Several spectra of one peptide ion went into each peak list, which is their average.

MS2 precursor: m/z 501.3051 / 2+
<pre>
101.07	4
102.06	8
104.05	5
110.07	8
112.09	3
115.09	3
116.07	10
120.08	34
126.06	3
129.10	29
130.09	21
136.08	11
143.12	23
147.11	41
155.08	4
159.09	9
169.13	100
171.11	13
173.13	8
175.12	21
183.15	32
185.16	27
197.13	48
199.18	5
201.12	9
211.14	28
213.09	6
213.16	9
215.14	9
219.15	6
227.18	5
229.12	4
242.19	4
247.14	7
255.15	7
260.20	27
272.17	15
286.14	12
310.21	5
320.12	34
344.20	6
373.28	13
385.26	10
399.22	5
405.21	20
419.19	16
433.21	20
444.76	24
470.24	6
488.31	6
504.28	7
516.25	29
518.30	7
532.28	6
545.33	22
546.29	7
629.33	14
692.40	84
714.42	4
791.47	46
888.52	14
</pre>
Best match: LPVFGDILK (almost certain, 99%)
Elemental formula: C49H80N10O12
Intensity explained: 73%
Bond coverage: 8 of 8
Peak assignments: y1 147.11; y2 260.20; y3 373.28; y4 488.31; y5 545.33; y6 692.40; y7 791.47; y8 888.52; y8 2+ 444.76; b2 211.14; b3 310.21; b6 629.33; y1-H2O 129.10; y1-NH3 130.09; y2-H2O 242.19; a2 183.15; int. PV-CO 169.13; int. PV 197.13; int. IL-CO 199.18; int. DI-CO 201.12; int. VF-CO 219.15; int. IL 227.18; int. DI 229.12; int. VF 247.14; int. GDI 286.14; int. FGD 320.12; int. PVF 344.20; int. GDIL 399.22; int. VFGD 419.19; int. FGDI 433.21; int. PVFGD 516.25; Imm-F 120.08

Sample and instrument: Source species: Escherichia coli. For these spectra the fragmentation method was HCD.